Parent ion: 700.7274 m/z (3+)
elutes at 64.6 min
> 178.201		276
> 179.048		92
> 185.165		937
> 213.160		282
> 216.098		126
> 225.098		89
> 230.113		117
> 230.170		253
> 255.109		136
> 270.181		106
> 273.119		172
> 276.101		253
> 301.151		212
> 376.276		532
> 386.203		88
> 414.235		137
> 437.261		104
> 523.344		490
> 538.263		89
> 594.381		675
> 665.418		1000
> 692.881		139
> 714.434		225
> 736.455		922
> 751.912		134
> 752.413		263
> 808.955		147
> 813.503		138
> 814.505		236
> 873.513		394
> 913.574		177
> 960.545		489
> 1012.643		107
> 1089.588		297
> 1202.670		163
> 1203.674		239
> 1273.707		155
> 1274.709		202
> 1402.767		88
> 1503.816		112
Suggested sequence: LVGSQLTQALESHAAAFK[+229.1629] - near certain
PTMs: a TMT 6/10/11-plex tag on K18
Share of listed intensity explained: 80%
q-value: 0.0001
Species: Mus musculus
Residues the ladder does not order: L1-V2, S4-L6, T7-Q8
Fragment matches:
> 178.201		276 = ?
> 179.048		92 = ?
> 185.165		937 = a2
> 213.160		282 = b2
> 216.098		126 = int(SQ)
> 225.098		89 = int(SH)
> 230.113		117 = int(TQ)
> 230.170		253 = cleaved tag
> 255.109		136 = int(GSQ-18)
> 270.181		106 = b3
> 273.119		172 = int(GSQ)
> 276.101		253 = ?
> 301.151		212 = int(TQA)
> 376.276		532 = y1
> 386.203		88 = int(GSQL)
> 414.235		137 = int(LTQA)
> 437.261		104 = y6^2
> 523.344		490 = y2
> 538.263		89 = ?
> 594.381		675 = y3
> 665.418		1000 = y4
> 692.881		139 = y11-17^2
> 714.434		225 = ?
> 736.455		922 = y5
> 751.912		134 = y12^2
> 752.413		263 = ?
> 808.955		147 = ?
> 813.503		138 = ?
> 814.505		236 = ?
> 873.513		394 = y6
> 913.574		177 = ?
> 960.545		489 = y7
> 1012.643		107 = ?
> 1089.588		297 = y8
> 1202.670		163 = y9
> 1203.674		239 = y9 13C
> 1273.707		155 = y10
> 1274.709		202 = y10 13C
> 1402.767		88 = ?
> 1503.816		112 = ?

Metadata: The biological source of the sample is Mus musculus. Conditions of this sample: run type: fraction series; material: liver; genotype: Hlcs floxed; time: 24 h fasted; tmt mix: eGFP-injected control and iCre-injected Hlcs liver knockout; fraction: 7. Protease: trypsin. Instrument used: Orbitrap Fusion Lumos. Fragmentation used: HCD.